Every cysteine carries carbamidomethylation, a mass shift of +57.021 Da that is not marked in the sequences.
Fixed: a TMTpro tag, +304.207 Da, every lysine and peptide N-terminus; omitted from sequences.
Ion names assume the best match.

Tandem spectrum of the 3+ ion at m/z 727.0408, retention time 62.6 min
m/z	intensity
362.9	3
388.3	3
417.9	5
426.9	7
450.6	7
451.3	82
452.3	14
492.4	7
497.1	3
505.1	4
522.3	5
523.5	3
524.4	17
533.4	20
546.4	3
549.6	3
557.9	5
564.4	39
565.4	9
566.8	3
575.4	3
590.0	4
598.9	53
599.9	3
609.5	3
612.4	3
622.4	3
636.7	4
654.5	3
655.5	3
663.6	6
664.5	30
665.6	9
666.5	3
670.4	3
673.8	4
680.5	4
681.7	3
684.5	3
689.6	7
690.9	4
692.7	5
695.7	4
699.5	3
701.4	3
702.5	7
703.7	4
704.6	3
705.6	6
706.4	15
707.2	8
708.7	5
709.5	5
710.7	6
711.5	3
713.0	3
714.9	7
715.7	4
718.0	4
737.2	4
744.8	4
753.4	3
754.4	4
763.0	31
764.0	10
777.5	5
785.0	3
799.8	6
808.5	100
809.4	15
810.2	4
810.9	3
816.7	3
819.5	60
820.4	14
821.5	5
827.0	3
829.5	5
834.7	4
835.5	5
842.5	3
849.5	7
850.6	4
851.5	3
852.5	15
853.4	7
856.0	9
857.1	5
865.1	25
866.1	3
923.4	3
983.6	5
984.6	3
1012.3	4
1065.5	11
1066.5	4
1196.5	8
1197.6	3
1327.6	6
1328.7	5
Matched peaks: 451.3 y1 +K, 564.4 y2 +L, 852.5 y4 +QC, 983.6 y5 +M, 622.4 y7^2 +EM, 849.5 b5, 1065.5 b7 +SE, 533.4 b7^2, 1196.5 b8 +M, 598.9 b8^2, 1327.6 b9 +M, 664.5 b9^2, 808.5 b11^2 +QC, 865.1 b12^2 +L, 546.4 y2-H2O, 706.4 y3-H2O, 524.4 b7-H2O^2, 856.0 b12-H2O^2, 452.3 y1 iso1, 565.4 y2 iso1, 707.2 y3-H2O iso1, 850.6 b5 iso1, 853.4 y4 iso1, 984.6 y5 iso1, 1066.5 b7 iso1, 1197.6 b8 iso1, 1328.7 b9 iso1
Interpretation: TVNTESEMMQCLK
Probability: 99%
Modifications: only the fixed ones; Calculated monoisotopic mass: 2178.0980 Da; Bonds covered: 7 of 12; Protein: Kinesin-like protein KIF21A (KIF21A, Q7Z4S6); Position in protein: 194-206; Organism: Homo sapiens; Residues the ladder does not order: T1-E5, Q10-C11

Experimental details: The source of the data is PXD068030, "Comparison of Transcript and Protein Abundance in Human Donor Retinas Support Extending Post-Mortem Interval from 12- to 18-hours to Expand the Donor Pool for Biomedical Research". The sample is from Homo sapiens. Protein cleavage by trypsin. Peptides were fragmented with CID and the spectra were recorded on Orbitrap Eclipse. The fragment scans are low resolution (about ±0.5 m/z).